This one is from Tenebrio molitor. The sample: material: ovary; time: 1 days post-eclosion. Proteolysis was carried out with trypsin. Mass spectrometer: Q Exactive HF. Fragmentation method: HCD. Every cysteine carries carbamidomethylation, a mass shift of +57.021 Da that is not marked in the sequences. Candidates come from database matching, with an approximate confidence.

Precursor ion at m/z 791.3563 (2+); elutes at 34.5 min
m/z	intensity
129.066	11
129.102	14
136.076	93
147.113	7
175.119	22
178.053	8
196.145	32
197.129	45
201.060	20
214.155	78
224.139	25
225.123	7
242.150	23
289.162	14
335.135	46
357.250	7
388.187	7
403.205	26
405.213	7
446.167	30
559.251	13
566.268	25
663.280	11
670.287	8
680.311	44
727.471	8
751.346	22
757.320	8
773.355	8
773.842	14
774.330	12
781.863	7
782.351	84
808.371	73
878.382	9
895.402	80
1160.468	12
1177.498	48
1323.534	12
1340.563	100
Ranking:
1) [Gln->pyro-Glu]-QLYNGQSGANYNNR (confident)
Modifications: cyclisation to pyroglutamate on the N-terminus; Elemental formula: C66H96N22O24; Error: +0.8 ppm; Bonds covered: 11 of 13; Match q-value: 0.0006; Observed mass: 1580.698 Da; Order taken from the database: Q1-L2, N4-G5
Identified fragments: internal-GA at 129.07, Imm-Y at 136.08, y(1) at 175.12, a(2) at 197.13, b(2) at 225.12, y(2) at 289.16, internal-YNG at 335.14, b(3) at 388.19, y(3) at 403.21, b(5) at 559.25, y(4) at 566.27, y(5)-NH3 at 663.28, b(6)-NH3 at 670.29, y(5) at 680.31, y(6) at 751.35, b(7)-NH3 at 757.32, precursor-H2O^2+ at 782.35, y(7) at 808.37, y(8)-NH3 at 878.38, y(8) at 895.40, y(11)-NH3 at 1177.50, y(12)-NH3 at 1340.56